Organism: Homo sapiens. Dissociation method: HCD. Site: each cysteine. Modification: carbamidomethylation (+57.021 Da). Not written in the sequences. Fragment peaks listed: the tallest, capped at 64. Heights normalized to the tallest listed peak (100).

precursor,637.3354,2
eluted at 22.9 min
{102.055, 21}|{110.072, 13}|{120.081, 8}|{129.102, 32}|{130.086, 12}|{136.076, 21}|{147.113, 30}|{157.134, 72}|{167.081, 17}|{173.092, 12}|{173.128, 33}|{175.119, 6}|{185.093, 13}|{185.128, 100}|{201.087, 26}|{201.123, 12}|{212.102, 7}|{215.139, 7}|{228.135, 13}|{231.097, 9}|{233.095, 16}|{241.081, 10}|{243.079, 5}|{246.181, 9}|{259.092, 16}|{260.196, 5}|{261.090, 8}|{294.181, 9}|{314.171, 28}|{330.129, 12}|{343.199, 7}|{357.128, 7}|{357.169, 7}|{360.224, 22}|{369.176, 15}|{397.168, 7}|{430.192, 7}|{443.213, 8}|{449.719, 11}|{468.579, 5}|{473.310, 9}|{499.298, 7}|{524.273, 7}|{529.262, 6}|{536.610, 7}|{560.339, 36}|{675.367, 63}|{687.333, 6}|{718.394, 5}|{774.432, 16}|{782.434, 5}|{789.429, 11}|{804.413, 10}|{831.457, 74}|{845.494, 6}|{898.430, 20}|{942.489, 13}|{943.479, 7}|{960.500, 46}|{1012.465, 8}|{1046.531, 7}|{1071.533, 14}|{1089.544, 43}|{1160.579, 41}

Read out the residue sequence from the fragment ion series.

The precursor ion (m/z 637.3354, charge 2+) has a neutral mass of 1272.656 Da.

y ladder (C-terminus first), start = water + proton (19.018):
y1 147.113: +128.095 = K
y2 246.181: +99.068 = V
y3 360.224: +114.043 = N
y4 473.310: +113.086 = L/I
y5 560.339: +87.029 = S
y6 675.367: +115.028 = D
y7 774.432: +99.065 = V
y8 831.457: +57.025 = G
y9 960.500: +129.043 = E
y10 1089.544: +129.044 = E
y11 1160.579: +71.035 = A
Gap between the last y ion and the whole peptide (MH+): 113.08 = L/I

The b ions, taken from the N-terminus, build up from a proton (1.007):
b2 185.128: +184.121 = tentatively A + L/I, order unknown
b3 314.171: +129.043 = E
b4 443.213: +129.042 = E

The sequence assigned to this spectrum is IAEEGVDSLNVK, and its computed mass is 1272.656 Da. The masses do not tell L from I, so that choice is not read from the ladders.

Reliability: 0.99
Annotated peaks:
147.113: y1
246.181: y2
360.224: y3
473.310: y4
560.339: y5
675.367: y6
774.432: y7
831.457: y8
960.500: y9
1089.544: y10
1160.579: y11
185.128: b2
314.171: b3
443.213: b4
129.102: y1-H2O
130.086: y1-NH3
343.199: y3-NH3
942.489: y9-H2O
943.479: y9-NH3
1071.533: y10-H2O
157.134: a2
173.092: int(AE-CO)
173.128: int(SL-CO)
201.087: int(AE)
201.123: int(SL)
228.135: int(LN)
231.097: int(EE-CO)
241.081: int(EE-H2O)
259.092: int(EE)
330.129: int(AEE)
430.192: int(DSLN)
102.055: immonium E